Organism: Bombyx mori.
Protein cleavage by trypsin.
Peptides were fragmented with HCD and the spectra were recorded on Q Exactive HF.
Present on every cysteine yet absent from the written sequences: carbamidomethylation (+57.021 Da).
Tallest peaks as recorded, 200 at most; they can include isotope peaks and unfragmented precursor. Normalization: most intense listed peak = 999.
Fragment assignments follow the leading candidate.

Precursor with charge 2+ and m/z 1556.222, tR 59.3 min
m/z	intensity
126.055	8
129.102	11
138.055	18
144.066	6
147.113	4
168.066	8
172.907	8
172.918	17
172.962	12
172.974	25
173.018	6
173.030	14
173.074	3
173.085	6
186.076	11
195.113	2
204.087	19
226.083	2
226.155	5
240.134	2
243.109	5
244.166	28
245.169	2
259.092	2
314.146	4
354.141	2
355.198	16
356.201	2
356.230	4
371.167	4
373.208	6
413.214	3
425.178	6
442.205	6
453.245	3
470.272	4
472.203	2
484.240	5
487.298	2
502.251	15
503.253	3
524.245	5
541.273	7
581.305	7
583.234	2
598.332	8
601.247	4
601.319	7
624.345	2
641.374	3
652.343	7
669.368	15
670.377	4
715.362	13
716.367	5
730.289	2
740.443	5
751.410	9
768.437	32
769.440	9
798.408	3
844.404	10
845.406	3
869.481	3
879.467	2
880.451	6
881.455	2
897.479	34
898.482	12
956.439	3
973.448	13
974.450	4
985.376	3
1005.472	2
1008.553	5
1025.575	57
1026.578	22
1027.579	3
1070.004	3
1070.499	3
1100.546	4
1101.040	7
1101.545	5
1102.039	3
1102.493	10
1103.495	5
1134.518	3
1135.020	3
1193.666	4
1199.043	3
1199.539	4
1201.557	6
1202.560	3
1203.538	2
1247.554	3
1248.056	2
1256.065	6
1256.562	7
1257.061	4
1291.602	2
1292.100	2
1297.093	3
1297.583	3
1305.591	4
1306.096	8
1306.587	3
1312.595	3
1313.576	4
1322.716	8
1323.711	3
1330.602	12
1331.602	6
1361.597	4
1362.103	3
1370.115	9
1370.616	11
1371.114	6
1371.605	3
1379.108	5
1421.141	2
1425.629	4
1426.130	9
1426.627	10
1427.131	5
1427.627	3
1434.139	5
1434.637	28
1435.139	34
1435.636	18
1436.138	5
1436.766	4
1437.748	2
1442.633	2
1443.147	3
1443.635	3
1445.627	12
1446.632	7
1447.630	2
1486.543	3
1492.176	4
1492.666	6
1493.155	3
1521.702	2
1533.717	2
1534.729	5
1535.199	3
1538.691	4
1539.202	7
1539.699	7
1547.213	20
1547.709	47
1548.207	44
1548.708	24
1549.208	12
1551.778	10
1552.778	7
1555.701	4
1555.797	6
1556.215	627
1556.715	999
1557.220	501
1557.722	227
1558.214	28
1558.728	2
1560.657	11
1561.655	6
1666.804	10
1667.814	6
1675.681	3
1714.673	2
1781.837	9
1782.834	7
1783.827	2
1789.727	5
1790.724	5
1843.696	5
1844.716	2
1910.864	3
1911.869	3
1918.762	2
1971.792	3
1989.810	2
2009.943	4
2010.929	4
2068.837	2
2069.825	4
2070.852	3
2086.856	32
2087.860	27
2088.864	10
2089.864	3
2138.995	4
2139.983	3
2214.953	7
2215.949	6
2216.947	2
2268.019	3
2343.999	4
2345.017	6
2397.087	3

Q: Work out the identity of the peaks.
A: 147.113 y1 | 244.166 y2 | 373.208 y3 | 502.251 y4 | 601.319 y5 | 715.362 y6 | 844.404 y7 | 973.448 y8 | 1102.493 y9 | 1201.557 y10 | 1330.602 y11 | 1445.627 y12 | 1560.657 y13 | 1675.681 y14 | 1789.727 y15 | 1918.762 y16 | 1989.810 y17 | 2086.856 y18 | 2214.953 y19 | 2343.999 y20 | 1442.633 y25(2+) | 1492.176 y26(2+) | 356.230 b3 | 470.272 b4 | 598.332 b5 | 669.368 b6 | 768.437 b7 | 897.479 b8 | 1025.575 b9 | 1193.666 b11 | 1322.716 b12 | 1551.778 b14 | 1666.804 b15 | 1781.837 b16 | 1910.864 b17 | 2009.943 b18 | 1005.472 b18(2+) | 2138.995 b19 | 1070.004 b19(2+) | 2268.019 b20 | 1134.518 b20(2+) | 2397.087 b21 | 1199.043 b21(2+) | 1256.065 b22(2+) | 1305.591 b23(2+) | 1370.115 b24(2+) | 1434.637 b25(2+) | 129.102 y1-H2O | 226.155 y2-H2O | 355.198 y3-H2O | 484.240 y4-H2O | 1312.595 y11-H2O | 1313.576 y11-NH3 | 1971.792 y17-H2O | 2068.837 y18-H2O | 2069.825 y18-NH3 | 453.245 b4-NH3 | 581.305 b5-NH3 | 652.343 b6-NH3 | 751.410 b7-NH3 | 879.467 b8-H2O | 880.451 b8-NH3 | 1008.553 b9-NH3 | 1247.554 b22-NH3(2+) | 1297.093 b23-NH3(2+) | 1361.597 b24-NH3(2+) | 1425.629 b25-H2O(2+) | 1426.130 b25-NH3(2+) | 641.374 a6 | 740.443 a7 | 869.481 a8 | 1547.213 p-H2O(2+) | 1547.709 p-NH3(2+) | 1556.215 p(2+) | 243.109 internal-QN | 259.092 internal-EE | 314.146 internal-NQA | 371.167 internal-QNQ | 413.214 internal-NQAV | 442.205 internal-QNQA | 472.203 internal-EENV | 245.169 y2 M+1 | 356.201 y3-H2O M+1 | 503.253 y4 M+1 | 670.377 b6 M+1 | 716.367 y6 M+1 | 769.440 b7 M+1 | 845.406 y7 M+1 | 881.455 b8-NH3 M+1 | 898.482 b8 M+1 | 974.450 y8 M+1 | 1026.578 b9 M+1 | 1027.579 b9 M+2 | 1070.499 b19(2+) M+1 | 1103.495 y9 M+1 | 1135.020 b20(2+) M+1 | 1199.539 b21(2+) M+1 | 1202.560 y10 M+1 | 1248.056 b22-NH3(2+) M+1 | 1256.562 b22(2+) M+1 | 1257.061 b22(2+) M+2 | 1306.096 b23(2+) M+1 | 1306.587 b23(2+) M+2 | 1323.711 b12 M+1 | 1331.602 y11 M+1 | 1362.103 b24-NH3(2+) M+1 | 1370.616 b24(2+) M+1 | 1371.114 b24(2+) M+2 | 1371.605 b24(2+) M+3 | 1426.627 b25-NH3(2+) M+1 | 1427.131 b25-NH3(2+) M+2 | 1427.627 b25-NH3(2+) M+3 | 1435.139 b25(2+) M+1 | 1435.636 b25(2+) M+2 | 1436.138 b25(2+) M+3 | 1443.147 y25(2+) M+1 | 1446.632 y12 M+1 | 1447.630 y12 M+2 | 1492.666 y26(2+) M+1 | 1548.207 p-NH3(2+) M+1 | 1548.708 p-NH3(2+) M+2 | 1549.208 p-NH3(2+) M+3 | 1552.778 b14 M+1 | 1556.715 p(2+) M+1 | 1557.220 p(2+) M+2 | 1557.722 p(2+) M+3 | 1561.655 y13 M+1 | 1667.814 b15 M+1 | 1782.834 b16 M+1 | 1783.827 b16 M+2 | 1790.724 y15 M+1 | 1911.869 b17 M+1 | 2010.929 b18 M+1 | 2087.860 y18 M+1 | 2088.864 y18 M+2 | 2089.864 y18 M+3 | 2139.983 b19 M+1 | 2215.949 y19 M+1 | 2216.947 y19 M+2 | 2345.017 y20 M+1

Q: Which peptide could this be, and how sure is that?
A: {"KVQNQAVEKPAENDDDEVEEENVEEPK": 0.99}